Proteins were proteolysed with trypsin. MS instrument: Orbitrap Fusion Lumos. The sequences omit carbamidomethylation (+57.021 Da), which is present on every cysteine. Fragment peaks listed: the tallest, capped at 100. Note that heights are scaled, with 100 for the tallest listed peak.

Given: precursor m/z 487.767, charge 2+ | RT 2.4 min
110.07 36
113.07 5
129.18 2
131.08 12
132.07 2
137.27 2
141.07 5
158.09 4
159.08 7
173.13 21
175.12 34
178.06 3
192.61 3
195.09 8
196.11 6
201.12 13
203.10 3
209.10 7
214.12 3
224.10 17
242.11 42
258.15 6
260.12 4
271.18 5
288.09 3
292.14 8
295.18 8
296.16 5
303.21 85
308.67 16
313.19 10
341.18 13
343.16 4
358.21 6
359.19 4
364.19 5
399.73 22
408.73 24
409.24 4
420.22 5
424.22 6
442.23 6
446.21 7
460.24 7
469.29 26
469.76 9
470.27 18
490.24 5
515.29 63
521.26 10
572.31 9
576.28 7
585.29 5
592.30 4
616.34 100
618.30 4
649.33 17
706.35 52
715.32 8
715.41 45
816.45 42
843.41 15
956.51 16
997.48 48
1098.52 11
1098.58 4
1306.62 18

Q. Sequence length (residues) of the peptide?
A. Residues: 9.

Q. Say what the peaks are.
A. y1 +R 175.12, y2 +K 303.21, y4 +PD 515.29, y4 2+ 258.15, y5 +T 616.34, y5 2+ 308.67, y6 +V 715.41, y6 2+ 358.21, y7 +T 816.45, y7 2+ 408.73, b2 +GT 159.08, b3 +T 260.12, b4 +V 359.19, b5 +T 460.24, y1-NH3 158.09, y7-H2O 2+ 399.73, b2-H2O 141.07, b3-H2O 242.11, b4-H2O 341.18, a2 131.08, TV-CO internal 173.13, TV internal 201.12, TT internal 203.10

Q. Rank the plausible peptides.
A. GTTVTPDKR (near certain, 99%)

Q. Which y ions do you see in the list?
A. y1, y2, y4, y5, y6 and y7.

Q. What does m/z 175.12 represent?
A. Peak m/z 175.12 -> y1: the last residue (R), charge 1+.